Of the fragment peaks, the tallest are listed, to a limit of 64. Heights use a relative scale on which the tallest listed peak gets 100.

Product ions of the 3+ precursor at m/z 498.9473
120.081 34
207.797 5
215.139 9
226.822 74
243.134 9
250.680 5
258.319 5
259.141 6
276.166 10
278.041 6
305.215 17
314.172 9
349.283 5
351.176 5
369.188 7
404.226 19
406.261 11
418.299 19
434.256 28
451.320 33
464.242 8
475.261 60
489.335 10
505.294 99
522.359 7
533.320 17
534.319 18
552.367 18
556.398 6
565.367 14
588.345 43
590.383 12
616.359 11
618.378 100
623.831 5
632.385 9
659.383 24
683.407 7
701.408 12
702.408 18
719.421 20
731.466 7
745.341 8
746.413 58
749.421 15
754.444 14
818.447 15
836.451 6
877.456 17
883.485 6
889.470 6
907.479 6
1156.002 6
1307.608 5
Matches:
1. [+304.2071]-EALMSALAQTR	0.99
PTMs: a TMTpro tag on the N-terminus
Precursor error: +0.3 ppm
Matched intensity: 55%
Backbone bonds with an ion: 9 of 10
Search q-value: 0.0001
Order not fixed by the main ion series: T10-R11
Identified fragments:
y2-NH3: 259.141
y2: 276.166
tag ion: 305.215
y3: 404.226
a1: 406.261
b1: 434.256
y4: 475.261
b2: 505.294
y5: 588.345
a3: 590.383
b3: 618.378
y6: 659.383
y7: 746.413
b4: 749.421
b5-H2O: 818.447
b5: 836.451
y8: 877.456
b6-H2O: 889.470
b6: 907.479

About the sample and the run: The digestion used trypsin. Instrument = Orbitrap Fusion Lumos.